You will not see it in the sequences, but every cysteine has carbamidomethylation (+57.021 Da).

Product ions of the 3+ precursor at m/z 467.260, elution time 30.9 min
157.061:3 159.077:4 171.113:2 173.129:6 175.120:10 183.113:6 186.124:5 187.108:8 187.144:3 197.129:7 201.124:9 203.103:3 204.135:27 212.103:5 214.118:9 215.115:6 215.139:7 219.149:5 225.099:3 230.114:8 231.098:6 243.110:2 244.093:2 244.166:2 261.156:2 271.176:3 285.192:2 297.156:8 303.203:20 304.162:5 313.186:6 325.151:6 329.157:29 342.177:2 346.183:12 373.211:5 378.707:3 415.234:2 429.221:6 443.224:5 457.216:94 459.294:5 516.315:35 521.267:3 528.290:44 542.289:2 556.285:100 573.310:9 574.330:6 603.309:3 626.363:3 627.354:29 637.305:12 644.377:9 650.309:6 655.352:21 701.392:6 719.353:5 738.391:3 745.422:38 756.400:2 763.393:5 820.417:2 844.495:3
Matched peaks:
* 204.135 = y_2+
* 303.203 = y_3+
* 459.294 = y_5+
* 516.315 = y_6+
* 644.377 = y_7+
* 745.422 = y_8+
* 373.211 = y_8++
* 844.495 = y_9+
* 329.157 = b_3+
* 457.216 = b_4+
* 556.285 = b_5+
* 655.352 = b_6+
* 756.400 = b_7+
* 378.707 = b_7++
* 186.124 = y_2-H2O+
* 187.108 = y_2-NH3+
* 285.192 = y_3-H2O+
* 627.354 = y_7-NH3+
* 738.391 = b_7-H2O+
* 429.221 = a_4+
* 528.290 = a_5+
* 173.129 = int. VT-CO
* 183.113 = int. VT-H2O
* 201.124 = int. VT
* 212.103 = int. TQ-H2O
* 214.118 = int. GGV
* 230.114 = int. TQ
* 243.110 = int. QGG
* 244.093 = int. DQ
* 313.186 = int. GGVV
* 342.177 = int. QGGV
Proposed peptides:
* RGDQVVTQGGVVGK (almost certain, 99%)
Calculated mass: 1398.7579 Da
Cleavages seen: 9 of 13
Observed mass: 1398.758 Da
Order not shown by the fragments: R1-D3, G10-V11, G13-K14

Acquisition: The digestion used trypsin. Mass spectrometer: Q Exactive.